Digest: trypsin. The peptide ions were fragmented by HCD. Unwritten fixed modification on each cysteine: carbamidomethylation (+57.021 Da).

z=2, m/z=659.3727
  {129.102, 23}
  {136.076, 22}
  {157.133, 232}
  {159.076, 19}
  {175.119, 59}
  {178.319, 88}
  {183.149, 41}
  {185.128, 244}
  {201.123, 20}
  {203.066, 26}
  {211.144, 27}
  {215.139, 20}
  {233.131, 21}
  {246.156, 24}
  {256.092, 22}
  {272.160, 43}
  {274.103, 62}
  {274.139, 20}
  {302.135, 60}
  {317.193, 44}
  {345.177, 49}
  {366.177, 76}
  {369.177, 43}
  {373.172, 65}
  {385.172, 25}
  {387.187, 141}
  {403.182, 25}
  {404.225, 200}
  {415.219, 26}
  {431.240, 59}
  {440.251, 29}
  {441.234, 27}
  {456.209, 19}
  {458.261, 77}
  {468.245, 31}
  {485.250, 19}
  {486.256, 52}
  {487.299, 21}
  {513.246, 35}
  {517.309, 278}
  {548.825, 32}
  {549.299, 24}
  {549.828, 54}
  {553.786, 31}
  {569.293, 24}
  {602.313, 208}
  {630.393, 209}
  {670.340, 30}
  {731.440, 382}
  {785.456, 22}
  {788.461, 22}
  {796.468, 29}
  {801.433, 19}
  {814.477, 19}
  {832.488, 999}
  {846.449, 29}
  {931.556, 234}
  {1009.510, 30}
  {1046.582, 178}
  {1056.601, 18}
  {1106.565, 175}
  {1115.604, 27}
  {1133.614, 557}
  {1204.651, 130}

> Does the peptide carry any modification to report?
Negative.

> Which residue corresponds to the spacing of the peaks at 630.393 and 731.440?
Gap of 101.047 observed, consistent with residue mass 101.048 for threonine (T).

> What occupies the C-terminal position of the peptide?
Arginine, R.

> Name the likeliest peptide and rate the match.
1. LASDVTTLISAAR | 99%

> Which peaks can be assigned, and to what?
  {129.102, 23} n/a
  {136.076, 22} n/a
  {157.133, 232} a(2)
  {159.076, 19} internal AS
  {175.119, 59} y(1)
  {178.319, 88} n/a
  {183.149, 41} n/a
  {185.128, 244} b(2)
  {201.123, 20} internal VT
  {203.066, 26} internal SD
  {211.144, 27} n/a
  {215.139, 20} internal TL
  {233.131, 21} n/a
  {246.156, 24} y(2)
  {256.092, 22} internal ASD-H2O
  {272.160, 43} b(3)
  {274.103, 62} internal ASD
  {274.139, 20} n/a
  {302.135, 60} internal SDV
  {317.193, 44} y(3)
  {345.177, 49} n/a
  {366.177, 76} n/a
  {369.177, 43} b(4)-H2O
  {373.172, 65} internal ASDV
  {385.172, 25} n/a
  {387.187, 141} b(4)
  {403.182, 25} internal SDVT
  {404.225, 200} y(4)
  {415.219, 26} n/a
  {431.240, 59} n/a
  {440.251, 29} n/a
  {441.234, 27} n/a
  {456.209, 19} n/a
  {458.261, 77} a(5)
  {468.245, 31} b(5)-H2O
  {485.250, 19} n/a
  {486.256, 52} b(5)
  {487.299, 21} n/a
  {513.246, 35} n/a
  {517.309, 278} y(5)
  {548.825, 32} n/a
  {549.299, 24} n/a
  {549.828, 54} n/a
  {553.786, 31} n/a
  {569.293, 24} b(6)-H2O
  {602.313, 208} n/a
  {630.393, 209} y(6)
  {670.340, 30} b(7)-H2O
  {731.440, 382} y(7)
  {785.456, 22} n/a
  {788.461, 22} n/a
  {796.468, 29} n/a
  {801.433, 19} b(8)
  {814.477, 19} y(8)-H2O
  {832.488, 999} y(8)
  {846.449, 29} n/a
  {931.556, 234} y(9)
  {1009.510, 30} n/a
  {1046.582, 178} y(10)
  {1056.601, 18} n/a
  {1106.565, 175} n/a
  {1115.604, 27} y(11)-H2O
  {1133.614, 557} y(11)
  {1204.651, 130} y(12)

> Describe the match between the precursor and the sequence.
The error is +0.7 ppm relative to the theoretical m/z of 659.3723.

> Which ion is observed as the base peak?
The signal at m/z 832.488 is annotated y(8): the last 8 residues (TTLISAAR), charge 1+.

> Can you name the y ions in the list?
y1, y2, y3, y4, y5, y6, y7, y8, y9, y10, y11 and y12.